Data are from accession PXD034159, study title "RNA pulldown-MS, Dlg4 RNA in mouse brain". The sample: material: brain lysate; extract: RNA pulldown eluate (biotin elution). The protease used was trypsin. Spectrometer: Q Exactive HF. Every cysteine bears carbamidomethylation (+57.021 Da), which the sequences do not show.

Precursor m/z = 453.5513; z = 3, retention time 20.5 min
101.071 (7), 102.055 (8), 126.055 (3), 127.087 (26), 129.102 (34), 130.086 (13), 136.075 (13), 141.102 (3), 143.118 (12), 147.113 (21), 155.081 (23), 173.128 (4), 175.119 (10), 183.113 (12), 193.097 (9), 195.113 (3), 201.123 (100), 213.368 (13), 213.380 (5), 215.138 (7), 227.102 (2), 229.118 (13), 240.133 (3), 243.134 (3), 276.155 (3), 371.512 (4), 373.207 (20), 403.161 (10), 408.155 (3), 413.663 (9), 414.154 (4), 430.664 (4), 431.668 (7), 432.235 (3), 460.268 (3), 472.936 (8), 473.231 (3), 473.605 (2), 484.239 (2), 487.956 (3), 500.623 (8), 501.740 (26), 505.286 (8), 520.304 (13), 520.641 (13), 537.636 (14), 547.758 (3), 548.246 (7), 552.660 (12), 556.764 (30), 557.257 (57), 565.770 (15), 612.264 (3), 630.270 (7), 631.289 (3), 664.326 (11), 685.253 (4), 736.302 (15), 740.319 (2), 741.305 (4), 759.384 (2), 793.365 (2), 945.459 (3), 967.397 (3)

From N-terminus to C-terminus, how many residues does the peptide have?
Length: 12 residues.

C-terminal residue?
Lysine (K)

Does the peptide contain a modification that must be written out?
No modification to report.

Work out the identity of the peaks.
201.12  a2
557.26  y10-NH3++
129.10  y1-H2O
556.76  y10-H2O++
501.74  y9++
147.11  y1
373.21  y3
565.77  y10++
130.09  y1-NH3
229.12  b2
102.06  E immonium
101.07  Q immonium
631.29  y5
473.23  y8++
276.16  y2
945.46  y8
759.38  y6
484.24  y4-H2O
227.10  internal-EP

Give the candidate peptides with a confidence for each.
DLQGGEKEEPEK (confidence 99%)